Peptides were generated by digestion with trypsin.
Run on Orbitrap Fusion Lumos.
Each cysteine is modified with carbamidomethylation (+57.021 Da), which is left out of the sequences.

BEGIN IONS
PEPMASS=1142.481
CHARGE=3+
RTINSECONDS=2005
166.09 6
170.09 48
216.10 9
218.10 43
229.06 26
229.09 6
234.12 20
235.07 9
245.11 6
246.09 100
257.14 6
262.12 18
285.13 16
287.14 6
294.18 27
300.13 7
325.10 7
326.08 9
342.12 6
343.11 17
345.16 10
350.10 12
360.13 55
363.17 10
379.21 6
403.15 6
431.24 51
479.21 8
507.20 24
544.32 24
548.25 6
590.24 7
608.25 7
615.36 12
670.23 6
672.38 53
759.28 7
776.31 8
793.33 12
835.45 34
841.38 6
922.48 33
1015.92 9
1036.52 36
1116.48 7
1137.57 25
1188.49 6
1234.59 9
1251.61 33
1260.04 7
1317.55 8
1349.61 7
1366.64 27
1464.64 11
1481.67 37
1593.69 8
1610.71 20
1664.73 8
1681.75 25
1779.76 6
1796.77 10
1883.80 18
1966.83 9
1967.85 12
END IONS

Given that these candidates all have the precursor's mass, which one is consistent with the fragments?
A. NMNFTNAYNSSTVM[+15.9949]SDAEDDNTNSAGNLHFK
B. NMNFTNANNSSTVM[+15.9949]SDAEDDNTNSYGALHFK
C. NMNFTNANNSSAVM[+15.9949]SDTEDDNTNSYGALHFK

B
Match counts for b and y ions: 8 for A, 24 for B and 19 for C.

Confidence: firm
Fragment assignments: 294.18 [y2 +FK], 431.24 [y3 +H], 544.32 [y4 +L], 615.36 [y5 +A], 672.38 [y6 +G], 835.45 [y7 +Y], 922.48 [y8 +S], 1036.52 [y9 +N], 1137.57 [y10 +T], 1251.61 [y11 +N], 1366.64 [y12 +D], 1481.67 [y13 +D], 1610.71 [y14 +E], 1681.75 [y15 +A], 841.38 [y15++], 1796.77 [y16 +D], 1883.80 [y17 +S], 1015.92 [y18++ +M[+15.9949]], 1260.04 [y23++], 246.09 [b2 +NM], 360.13 [b3 +N], 507.20 [b4 +F], 608.25 [b5 +T], 793.33 [b7 +NA], 1234.59 [y11-NH3], 1349.61 [y12-NH3], 1464.64 [y13-NH3], 1593.69 [y14-NH3], 1664.73 [y15-NH3], 1779.76 [y16-NH3], 1966.83 [y18-CH4SO], 229.06 [b2-NH3], 342.12 [b3-H2O], 343.11 [b3-NH3], 590.24 [b5-H2O], 776.31 [b7-NH3], 218.10 [a2], 479.21 [a4], 216.10 [TN internal], 229.09 [NN internal], 234.12 [NF-CO internal], 235.07 [M[+15.9949]S internal], 257.14 [HF-CO internal], 262.12 [NF internal], 285.13 [HF internal], 287.14 [TNA internal], 300.13 [NAN internal], 345.16 [NFT-H2O internal], 350.10 [M[+15.9949]SD internal], 363.17 [NFT internal], 379.21 [GALH internal], 403.15 [SDAE internal], 1967.85 [y18-CH4SO isotope]